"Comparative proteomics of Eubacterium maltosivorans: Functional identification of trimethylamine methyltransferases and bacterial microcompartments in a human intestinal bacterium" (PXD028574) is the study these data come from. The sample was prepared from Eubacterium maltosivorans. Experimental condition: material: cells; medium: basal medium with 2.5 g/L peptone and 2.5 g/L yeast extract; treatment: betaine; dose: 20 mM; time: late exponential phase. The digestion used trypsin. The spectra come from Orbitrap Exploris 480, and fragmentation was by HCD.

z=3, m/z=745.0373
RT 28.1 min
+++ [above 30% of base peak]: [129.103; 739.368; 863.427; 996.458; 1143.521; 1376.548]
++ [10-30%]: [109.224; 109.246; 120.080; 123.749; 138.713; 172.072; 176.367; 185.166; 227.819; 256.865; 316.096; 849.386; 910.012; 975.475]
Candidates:
1) NGLKTEGYKVFFDEETVEK - fairly high
Formula: C101H153N23O34; Explained intensity: 57%; Backbone bonds with an ion: 5 of 18; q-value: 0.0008; Protein: Trimethylamine methyltransferase (CPZ25_014370, A0A4P9CC87); Position in protein: 43-61; Measured neutral mass: 2232.090 Da
What each peak is: 120.08 (F immonium) | 129.10 (y1-H2O) | 172.07 (b2) | 739.37 (precursor-NH3+++) | 849.39 (y7) | 863.43 (b8) | 996.46 (y8) | 1143.52 (y9)